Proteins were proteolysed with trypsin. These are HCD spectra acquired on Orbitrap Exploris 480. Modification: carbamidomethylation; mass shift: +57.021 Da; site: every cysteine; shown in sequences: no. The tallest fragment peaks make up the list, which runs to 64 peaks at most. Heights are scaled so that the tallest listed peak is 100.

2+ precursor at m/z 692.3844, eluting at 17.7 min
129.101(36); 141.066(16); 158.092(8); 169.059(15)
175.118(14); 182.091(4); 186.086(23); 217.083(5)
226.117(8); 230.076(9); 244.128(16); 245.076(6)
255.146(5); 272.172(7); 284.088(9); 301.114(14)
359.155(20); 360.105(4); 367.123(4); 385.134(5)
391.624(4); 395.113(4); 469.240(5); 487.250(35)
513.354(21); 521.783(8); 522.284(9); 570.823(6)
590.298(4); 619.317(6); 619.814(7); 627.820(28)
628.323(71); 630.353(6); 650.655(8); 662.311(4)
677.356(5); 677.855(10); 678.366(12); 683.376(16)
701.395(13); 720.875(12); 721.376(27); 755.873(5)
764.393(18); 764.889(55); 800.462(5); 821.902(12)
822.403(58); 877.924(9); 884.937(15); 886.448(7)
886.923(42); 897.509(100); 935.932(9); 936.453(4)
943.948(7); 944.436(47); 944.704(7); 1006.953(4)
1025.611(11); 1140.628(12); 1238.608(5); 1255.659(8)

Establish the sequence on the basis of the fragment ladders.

The neutral mass is 1382.754 Da for the 2+ precursor at m/z 692.3844.

With water plus a proton (19.018) as the starting point, the y ladder from the C-terminus reads:
y1 175.118: +156.100 = R
y(n) 630.353: +455.235 = a gap that this step does not resolve
y(n) 701.395: +71.042 = A
y(n) 800.462: +99.067 = V
y(n) 897.509: +97.047 = P
y(n) 1025.611: +128.102 = K
y(n) 1140.628: +115.017 = D
y(n) 1255.659: +115.031 = D
Beyond the last y ion, up to the whole peptide (MH+): 128.10 = K

The b-ion series, read from the N-terminus, with a start of 1.007 (one proton):
b2 244.128: +243.121 = a gap consistent with D + K, or G + W, or R + S
b3 359.155: +115.027 = D
b4 487.250: +128.095 = K
b6 683.376: +196.126 = a gap consistent with P + V

These steps get as far as KDDKPVA<gap 455.235>R, leaving the gaps open.

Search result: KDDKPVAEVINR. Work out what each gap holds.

Gap 455.235 -> EVIN (455.238)
Peptide mass: 1382.752 Da (calculated).

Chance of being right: 99%
Labelled peaks:
158.092  y1-NH3
175.118  y1
226.117  b2-H2O
244.128  b2
359.155  b3
469.240  b4-H2O
487.250  b4
570.823  y10^2
619.814  y11-NH3^2
628.323  y11^2
630.353  y5
683.376  b6
701.395  y6
800.462  y7
897.509  y8
1025.611  y9
1140.628  y10
1255.659  y11